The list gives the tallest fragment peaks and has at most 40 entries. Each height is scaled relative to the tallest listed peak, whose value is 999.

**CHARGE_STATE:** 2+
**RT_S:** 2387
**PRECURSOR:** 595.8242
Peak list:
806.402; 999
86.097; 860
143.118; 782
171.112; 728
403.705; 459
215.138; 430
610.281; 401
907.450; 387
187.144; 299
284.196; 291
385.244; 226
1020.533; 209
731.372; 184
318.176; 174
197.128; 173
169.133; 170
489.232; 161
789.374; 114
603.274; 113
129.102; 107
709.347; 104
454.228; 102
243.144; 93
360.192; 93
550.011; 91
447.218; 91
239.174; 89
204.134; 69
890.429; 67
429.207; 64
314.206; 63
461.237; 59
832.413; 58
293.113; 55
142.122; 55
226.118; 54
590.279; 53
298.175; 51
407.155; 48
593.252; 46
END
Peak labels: 806.402 y7 | 86.097 imm. L/I | 143.118 a2 | 171.112 b2 | 403.705 y7(2+) | 215.138 IT internal | 610.281 y5 | 907.450 y8 | 187.144 IT-CO internal | 284.196 b3 | 385.244 b4 | 1020.533 y9 | 731.372 PVYENK internal | 318.176 y3 | 197.128 PV internal | 169.133 PV-CO internal | 489.232 PVYE internal | 789.374 y7-NH3 | 603.274 PVYEN internal | 709.347 y6 | 454.228 y8(2+) | 243.144 NK internal | 360.192 PVY internal | 447.218 y4 | 204.134 y2 | 890.429 y8-NH3 | 429.207 y4-H2O | 314.206 VIT internal | 461.237 TPVY internal | 293.113 YE internal | 298.175 TPV internal | 407.155 YEN internal | 593.252 y5-NH3
Candidate: AVITPVYENKG
ID confidence: 0.99
Modified residues: none; Monoisotopic mass: 1189.6343 Da; Mass error: -0.4 ppm; Intensity explained: 94%; Bond coverage: 8 of 10; Measured neutral mass: 1189.634 Da; Order not shown by the fragments: A1-V2, K10-G11

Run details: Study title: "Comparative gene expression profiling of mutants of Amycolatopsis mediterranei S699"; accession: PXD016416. The biological material was derived from Amycolatopsis mediterranei S699. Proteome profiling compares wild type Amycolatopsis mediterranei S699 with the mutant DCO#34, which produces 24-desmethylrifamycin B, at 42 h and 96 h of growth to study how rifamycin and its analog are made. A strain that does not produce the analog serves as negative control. enzyme=trypsin. Mass spectrometer: Q Exactive.